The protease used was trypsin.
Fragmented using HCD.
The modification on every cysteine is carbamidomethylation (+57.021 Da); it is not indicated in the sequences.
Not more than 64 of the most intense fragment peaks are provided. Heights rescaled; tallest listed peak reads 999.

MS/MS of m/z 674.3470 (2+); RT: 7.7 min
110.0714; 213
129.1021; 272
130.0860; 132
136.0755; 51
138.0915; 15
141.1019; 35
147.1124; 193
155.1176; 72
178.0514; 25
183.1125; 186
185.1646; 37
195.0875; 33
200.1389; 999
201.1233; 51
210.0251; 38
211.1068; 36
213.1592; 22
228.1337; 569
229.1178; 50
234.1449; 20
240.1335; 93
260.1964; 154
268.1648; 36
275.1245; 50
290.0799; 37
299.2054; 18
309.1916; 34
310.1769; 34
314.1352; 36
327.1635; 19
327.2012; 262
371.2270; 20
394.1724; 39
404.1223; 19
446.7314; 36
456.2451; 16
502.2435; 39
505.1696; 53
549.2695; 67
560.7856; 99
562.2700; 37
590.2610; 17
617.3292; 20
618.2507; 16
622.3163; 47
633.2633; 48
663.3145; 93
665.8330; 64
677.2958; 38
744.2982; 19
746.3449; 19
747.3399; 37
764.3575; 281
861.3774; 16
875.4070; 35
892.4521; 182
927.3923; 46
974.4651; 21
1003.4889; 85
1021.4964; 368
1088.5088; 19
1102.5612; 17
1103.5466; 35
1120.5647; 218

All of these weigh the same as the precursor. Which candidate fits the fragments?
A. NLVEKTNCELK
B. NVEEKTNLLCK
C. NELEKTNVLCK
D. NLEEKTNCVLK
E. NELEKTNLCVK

A: NLVEKTNCELK. Looking at matched b and y ions, we get 15 for A, 2 for B, 2 for C, 7 for D and 2 for E.

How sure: 99%
Fragment assignments:
129.1021,y1-18
130.0860,y1-17
147.1124,y1
185.1646,int. LV-28
200.1389,a2
201.1233,int. VE-28
211.1068,b2-17
213.1592,int. LV
228.1337,b2
229.1178,int. VE
260.1964,y2
290.0799,int. CE
299.2054,a3
309.1916,b3-18
310.1769,b3-17
327.2012,b3
371.2270,y3-18
404.1223,int. NCE
446.7314,y7(2+)
456.2451,b4
502.2435,y8-18(2+)
505.1696,int. TNCE
549.2695,y4
560.7856,y9(2+)
617.3292,y10(2+)
663.3145,y5
665.8330,prec-17(2+)
746.3449,y6-18
747.3399,y6-17
764.3575,y6
892.4521,y7
1003.4889,y8-18
1021.4964,y8
1088.5088,b9
1102.5612,y9-18
1103.5466,y9-17
1120.5647,y9